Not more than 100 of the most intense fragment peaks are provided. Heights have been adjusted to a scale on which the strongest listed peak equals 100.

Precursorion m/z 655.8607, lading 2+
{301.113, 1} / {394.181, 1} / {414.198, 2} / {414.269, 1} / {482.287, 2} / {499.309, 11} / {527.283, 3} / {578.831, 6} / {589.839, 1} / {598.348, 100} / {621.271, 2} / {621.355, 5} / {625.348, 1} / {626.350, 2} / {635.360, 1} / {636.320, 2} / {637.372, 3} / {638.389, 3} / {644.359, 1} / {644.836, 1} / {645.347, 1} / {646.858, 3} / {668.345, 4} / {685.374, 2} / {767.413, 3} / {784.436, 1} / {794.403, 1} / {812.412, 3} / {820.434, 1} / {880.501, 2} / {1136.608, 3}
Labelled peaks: 301.113 b3+, 414.198 b4+, 482.287 y4-NH3+, 499.309 y4+, 527.283 b5+, 589.839 y11-NH3++, 598.348 y11++, 626.350 b6+, 646.858 precursor-H2O++, 668.345 y6-NH3+, 685.374 y6+, 767.413 y7-NH3+, 784.436 y7+, 794.403 b8-H2O+, 812.412 b8+, 880.501 y8-NH3+, 1136.608 b11+
Best candidate: DGQLLVGEPARR - 99%
Mods: none; Calculated monoisotopic mass: 1309.7102 Da; Mass error: -2.6 ppm

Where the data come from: The sample was digested using trypsin. MS instrument: LTQ Orbitrap Velos | fragmentation: CID.